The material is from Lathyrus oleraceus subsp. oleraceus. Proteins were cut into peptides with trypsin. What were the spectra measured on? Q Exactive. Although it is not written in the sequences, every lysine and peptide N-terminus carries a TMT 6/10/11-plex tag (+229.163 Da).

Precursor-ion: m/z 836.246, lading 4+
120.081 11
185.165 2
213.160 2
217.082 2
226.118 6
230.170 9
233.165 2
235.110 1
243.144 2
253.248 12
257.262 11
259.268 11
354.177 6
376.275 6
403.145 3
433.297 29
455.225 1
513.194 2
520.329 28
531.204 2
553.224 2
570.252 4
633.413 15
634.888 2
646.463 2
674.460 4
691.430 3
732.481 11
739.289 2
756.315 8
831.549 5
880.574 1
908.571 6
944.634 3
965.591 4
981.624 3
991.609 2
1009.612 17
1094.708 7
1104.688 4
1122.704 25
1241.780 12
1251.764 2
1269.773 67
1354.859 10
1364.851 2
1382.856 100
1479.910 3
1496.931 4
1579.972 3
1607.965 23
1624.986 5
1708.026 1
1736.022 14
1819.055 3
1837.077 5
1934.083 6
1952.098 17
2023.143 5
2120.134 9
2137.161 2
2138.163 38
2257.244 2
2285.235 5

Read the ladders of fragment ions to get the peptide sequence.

Precursor (4+) at m/z 836.246: neutral mass 3340.955 Da.

y ladder from the C-terminus, baseline water + proton = 19.018:
y1 376.275: +357.257 = K(+229.16)
y2 433.297: +57.022 = G
y3 520.329: +87.032 = S
y4 633.413: +113.084 = L/I
y5 732.481: +99.068 = V
y6 831.549: +99.068 = V
y7 944.634: +113.085 = L/I
Delta mass, final y ion to intact peptide (MH+): 2397.33 = a stretch that the mass alone does not identify

Stepping through the b ions from the N-terminus, beginning from a proton (1.007):
b2 674.460: +673.453 = a mass that would fit K(+229.16) + S, after taking off the terminal +229.16
b4 908.571: +234.111 = a mass that would fit A + Y, or F + S, or H + P
b5 1009.612: +101.041 = T
b6 1122.704: +113.092 = L/I
b7 1269.773: +147.069 = F
b8 1382.856: +113.083 = L/I
b9 1479.910: +97.054 = P
b10 1607.965: +128.055 = Q
b11 1736.022: +128.057 = Q
b12 1837.077: +101.055 = T
b13 1952.098: +115.021 = D
b14 2023.143: +71.045 = A
b15 2138.163: +115.020 = D
b16 2285.235: +147.072 = F

Joining the ladders at b 2285.235 and y 944.634: 113.10 = L/I

These steps get as far as (673.453 Da)(234.111 Da)TLFLPQQTDADFLLVVLSGK, leaving the gaps open. Mass does not tell L from I, so L stands for either.

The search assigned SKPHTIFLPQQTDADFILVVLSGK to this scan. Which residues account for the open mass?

673.453: [TMT6plex]-SK[TMT6plex], 673.453 by calculation
234.111: PH, 234.112 by calculation
Its calculated mass is 3340.937 Da, and the precursor gives 3340.955.

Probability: 0.99
Matched peaks:
376.28  y_1
433.30  y_2
520.33  y_3
633.41  y_4
732.48  y_5
831.55  y_6
944.63  y_7
674.46  b_2
908.57  b_4
1009.61  b_5
1122.70  b_6
1269.77  b_7
1382.86  b_8
1479.91  b_9
1607.97  b_10
1736.02  b_11
1837.08  b_12
1952.10  b_13
2023.14  b_14
2138.16  b_15
2285.24  b_16
991.61  b_5-H2O
1104.69  b_6-H2O
1251.76  b_7-H2O
1364.85  b_8-H2O
1819.06  b_12-H2O
1934.08  b_13-H2O
646.46  a_2
880.57  a_4
981.62  a_5
1094.71  a_6
1241.78  a_7
1354.86  a_8
1579.97  a_10
1708.03  a_11
2257.24  a_16
185.17  internal LV-CO
213.16  internal LV
217.08  internal TD
226.12  internal PQ
354.18  internal PQQ
403.15  internal TDAD
455.23  internal PQQT
570.25  internal PQQTD
120.08  imm F
230.17  tag ion